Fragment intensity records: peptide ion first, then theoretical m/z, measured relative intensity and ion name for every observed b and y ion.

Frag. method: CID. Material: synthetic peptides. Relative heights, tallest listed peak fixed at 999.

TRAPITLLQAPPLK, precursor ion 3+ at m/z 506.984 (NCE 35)
MZ=147.11|INT=10 (y1)
MZ=327.20|INT=30 (y6 2+)
MZ=377.23|INT=110 (b7 2+)
MZ=383.74|INT=40 (y7 2+)
MZ=426.25|INT=10 (b4)
MZ=433.78|INT=370 (b8 2+)
MZ=440.29|INT=20 (y8 2+)
MZ=454.30|INT=609 (y4)
MZ=490.81|INT=20 (y9 2+)
MZ=497.81|INT=170 (b9 2+)
MZ=525.34|INT=200 (y5)
MZ=533.32|INT=999 (b10 2+)
MZ=539.33|INT=10 (b5)
MZ=640.38|INT=30 (b6)
MZ=653.40|INT=260 (y6)
MZ=686.92|INT=360 (b13 2+)
MZ=753.46|INT=80 (b7)
MZ=766.48|INT=30 (y7)
MZ=866.55|INT=20 (b8)

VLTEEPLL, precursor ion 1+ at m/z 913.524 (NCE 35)
MZ=314.21|INT=30 (b3)
MZ=342.24|INT=679 (y3)
MZ=443.25|INT=70 (b4)
MZ=471.28|INT=170 (y4)
MZ=572.29|INT=999 (b5)
MZ=600.32|INT=40 (y5)
MZ=669.35|INT=170 (b6)
MZ=701.37|INT=200 (y6)
MZ=782.43|INT=939 (b7)
MZ=814.46|INT=50 (y7)

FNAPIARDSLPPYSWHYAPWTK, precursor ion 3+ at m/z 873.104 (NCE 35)
MZ=262.12|INT=20 (b2)
MZ=333.16|INT=10 (b3)
MZ=385.72|INT=20 (b7 2+)
MZ=451.73|INT=50 (y7 2+)
MZ=531.29|INT=170 (y4)
MZ=543.29|INT=20 (b5)
MZ=544.77|INT=10 (y8 2+)
MZ=588.29|INT=30 (y9 2+)
MZ=591.82|INT=20 (b11 2+)
MZ=602.33|INT=70 (y5)
MZ=640.34|INT=30 (b12 2+)
MZ=669.82|INT=20 (y10 2+)
MZ=718.34|INT=40 (y11 2+)
MZ=721.88|INT=10 (b13 2+)
MZ=765.39|INT=150 (y6)
MZ=766.87|INT=999 (y12 2+)
MZ=770.43|INT=30 (b7)
MZ=823.41|INT=30 (y13 2+)
MZ=858.43|INT=50 (b15 2+)
MZ=885.46|INT=50 (b8)
MZ=902.45|INT=120 (y7)
MZ=926.96|INT=60 (b16 2+)
MZ=972.49|INT=30 (b9)
MZ=1002.49|INT=60 (y16 2+)
MZ=1008.49|INT=150 (b17 2+)
MZ=1038.01|INT=20 (y17 2+)
MZ=1044.01|INT=350 (b18 2+)
MZ=1085.57|INT=559 (b10)
MZ=1088.53|INT=50 (y8)
MZ=1092.54|INT=20 (b19 2+)
MZ=1143.08|INT=230 (y19 2+)
MZ=1175.56|INT=60 (y9)
MZ=1178.60|INT=110 (y20 2+)
MZ=1182.63|INT=10 (b11)
MZ=1185.58|INT=90 (b20 2+)
MZ=1236.10|INT=50 (b21 2+)
MZ=1338.63|INT=30 (y10)
MZ=1435.68|INT=100 (y11)
MZ=1442.74|INT=20 (b13)
MZ=1529.77|INT=10 (b14)
MZ=1532.73|INT=60 (y12)
MZ=1715.85|INT=30 (b15)

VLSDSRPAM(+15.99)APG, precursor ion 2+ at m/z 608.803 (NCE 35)
MZ=173.09|INT=62 (y2)
MZ=213.16|INT=109 (b2)
MZ=244.13|INT=109 (y3)
MZ=300.19|INT=62 (b3)
MZ=329.68|INT=31 (b6 2+)
MZ=358.18|INT=47 (y7 2+)
MZ=378.21|INT=31 (b7 2+)
MZ=391.16|INT=47 (y4)
MZ=415.22|INT=62 (b4)
MZ=459.21|INT=47 (y9 2+)
MZ=462.20|INT=62 (y5)
MZ=487.24|INT=78 (b9 2+)
MZ=502.25|INT=78 (b5)
MZ=502.73|INT=390 (y10 2+)
MZ=522.76|INT=453 (b10 2+)
MZ=559.25|INT=515 (y6)
MZ=571.29|INT=999 (b11 2+)
MZ=658.35|INT=359 (b6)
MZ=715.36|INT=62 (y7)
MZ=755.40|INT=31 (b7)
MZ=802.39|INT=156 (y8)
MZ=826.44|INT=125 (b8)
MZ=917.41|INT=109 (y9)
MZ=973.48|INT=297 (b9)
MZ=1004.45|INT=437 (y10)
MZ=1044.51|INT=968 (b10)

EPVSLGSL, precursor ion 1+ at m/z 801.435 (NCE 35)
MZ=276.16|INT=143 (y3)
MZ=326.17|INT=238 (b3)
MZ=389.24|INT=238 (y4)
MZ=413.20|INT=238 (b4)
MZ=476.27|INT=999 (y5)
MZ=526.29|INT=904 (b5)
MZ=575.34|INT=238 (y6)
MZ=583.31|INT=904 (b6)
MZ=670.34|INT=999 (b7)
MZ=672.39|INT=95 (y7)

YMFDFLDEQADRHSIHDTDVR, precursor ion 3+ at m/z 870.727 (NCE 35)
MZ=274.19|INT=170 (y2)
MZ=442.18|INT=10 (b3)
MZ=490.26|INT=20 (y4)
MZ=557.21|INT=20 (b4)
MZ=618.32|INT=50 (y10 2+)
MZ=675.83|INT=10 (y11 2+)
MZ=711.35|INT=20 (y12 2+)
MZ=742.35|INT=80 (y6)
MZ=766.33|INT=90 (b12 2+)
MZ=775.38|INT=20 (y13 2+)
MZ=817.36|INT=30 (b6)
MZ=834.86|INT=20 (b13 2+)
MZ=839.90|INT=70 (y14 2+)
MZ=855.43|INT=30 (y7)
MZ=897.41|INT=60 (y15 2+)
MZ=932.39|INT=40 (b7)
MZ=934.92|INT=20 (b15 2+)
MZ=942.46|INT=10 (y8)
MZ=953.95|INT=60 (y16 2+)
MZ=1003.45|INT=30 (b16 2+)
MZ=1027.49|INT=90 (y17 2+)
MZ=1061.43|INT=100 (b8)
MZ=1085.00|INT=80 (y18 2+)
MZ=1158.54|INT=230 (y19 2+)
MZ=1169.00|INT=999 (b19 2+)
MZ=1224.06|INT=20 (y20 2+)
MZ=1375.55|INT=10 (b11)

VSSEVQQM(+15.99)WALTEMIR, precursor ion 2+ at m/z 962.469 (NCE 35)
MZ=288.20|INT=30 (y2)
MZ=403.18|INT=90 (b4)
MZ=419.24|INT=250 (y3)
MZ=502.25|INT=80 (b5)
MZ=510.27|INT=30 (y8 2+)
MZ=548.29|INT=430 (y4)
MZ=583.79|INT=30 (y9 2+)
MZ=630.31|INT=110 (b6)
MZ=649.33|INT=999 (y5)
MZ=711.85|INT=110 (y11 2+)
MZ=758.37|INT=210 (b7)
MZ=761.38|INT=160 (y12 2+)
MZ=762.42|INT=659 (y6)
MZ=825.90|INT=50 (y13 2+)
MZ=833.45|INT=619 (y7)
MZ=869.42|INT=310 (y14 2+)
MZ=905.40|INT=230 (b8)
MZ=912.93|INT=110 (y15 2+)
MZ=1019.53|INT=629 (y8)
MZ=1091.48|INT=200 (b9)
MZ=1162.52|INT=320 (b10)
MZ=1166.57|INT=539 (y9)
MZ=1275.60|INT=430 (b11)
MZ=1294.63|INT=539 (y10)
MZ=1376.65|INT=170 (b12)
MZ=1422.69|INT=649 (y11)
MZ=1505.69|INT=120 (b13)
MZ=1521.76|INT=110 (y12)
MZ=1636.73|INT=80 (b14)
MZ=1749.82|INT=160 (b15)

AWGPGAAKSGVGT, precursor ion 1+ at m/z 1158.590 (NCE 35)
MZ=540.26|INT=120 (b6)
MZ=548.30|INT=140 (y6)
MZ=611.29|INT=180 (b7)
MZ=619.34|INT=120 (y7)
MZ=690.38|INT=40 (y8)
MZ=739.39|INT=150 (b8)
MZ=747.40|INT=40 (y9)
MZ=826.42|INT=300 (b9)
MZ=844.45|INT=360 (y10)
MZ=883.44|INT=220 (b10)
MZ=901.47|INT=749 (y11)
MZ=982.51|INT=999 (b11)
MZ=1039.53|INT=370 (b12)
MZ=1087.55|INT=50 (y12)

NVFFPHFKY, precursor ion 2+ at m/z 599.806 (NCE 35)
MZ=182.08|INT=20 (y1)
MZ=214.12|INT=230 (b2)
MZ=310.18|INT=140 (y2)
MZ=346.18|INT=10 (y5 2+)
MZ=361.19|INT=490 (b3)
MZ=419.72|INT=10 (y6 2+)
MZ=457.24|INT=150 (y3)
MZ=493.25|INT=260 (y7 2+)
MZ=508.26|INT=140 (b4)
MZ=509.27|INT=200 (b8 2+)
MZ=542.78|INT=120 (y8 2+)
MZ=691.36|INT=559 (y5)
MZ=742.37|INT=120 (b6)
MZ=838.42|INT=460 (y6)
MZ=889.44|INT=220 (b7)
MZ=985.49|INT=999 (y7)
MZ=1017.53|INT=50 (b8)